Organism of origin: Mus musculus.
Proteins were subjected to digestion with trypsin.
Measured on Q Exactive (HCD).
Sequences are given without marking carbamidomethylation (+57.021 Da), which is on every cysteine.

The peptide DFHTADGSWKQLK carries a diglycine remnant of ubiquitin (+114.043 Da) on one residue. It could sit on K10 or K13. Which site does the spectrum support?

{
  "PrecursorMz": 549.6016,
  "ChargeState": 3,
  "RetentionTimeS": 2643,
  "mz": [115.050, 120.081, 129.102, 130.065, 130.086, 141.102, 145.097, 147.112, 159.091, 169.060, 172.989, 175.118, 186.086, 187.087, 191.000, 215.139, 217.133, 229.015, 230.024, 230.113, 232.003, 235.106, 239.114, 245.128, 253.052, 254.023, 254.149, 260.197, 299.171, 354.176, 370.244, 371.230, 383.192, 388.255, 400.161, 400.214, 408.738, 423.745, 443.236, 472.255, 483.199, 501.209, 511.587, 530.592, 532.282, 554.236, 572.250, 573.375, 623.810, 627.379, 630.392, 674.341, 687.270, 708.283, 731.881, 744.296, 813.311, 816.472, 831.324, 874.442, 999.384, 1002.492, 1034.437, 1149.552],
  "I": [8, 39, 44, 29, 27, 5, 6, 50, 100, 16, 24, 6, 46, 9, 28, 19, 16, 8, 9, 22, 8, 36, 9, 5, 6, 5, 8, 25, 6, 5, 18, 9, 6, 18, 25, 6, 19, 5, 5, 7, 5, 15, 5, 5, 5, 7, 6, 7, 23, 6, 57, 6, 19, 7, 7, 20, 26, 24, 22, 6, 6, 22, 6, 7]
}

The modification sits at K10, so the peptide is DFHTADGSWK(gg)QLK. Supporting ion data: y1+ at 147.112, y2+ at 260.197 and y3+ at 388.255. Fit: K10, not K13.

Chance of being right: 99%
Assignments: {"147.112": "y1+", "260.197": "y2+", "388.255": "y3+", "630.392": "y4+", "816.472": "y5+", "408.738": "y5++", "400.161": "b3+", "501.209": "b4+", "572.250": "b5+", "687.270": "b6+", "744.296": "b7+", "831.324": "b8+", "129.102": "y1-H2O+", "130.086": "y1-NH3+", "370.244": "y3-H2O+", "371.230": "y3-NH3+", "472.255": "y7-NH3++", "483.199": "b4-H2O+", "554.236": "b5-H2O+", "813.311": "b8-H2O+", "999.384": "b9-H2O+", "235.106": "a2+", "239.114": "int HT", "120.081": "immonium F", "159.091": "immonium W"}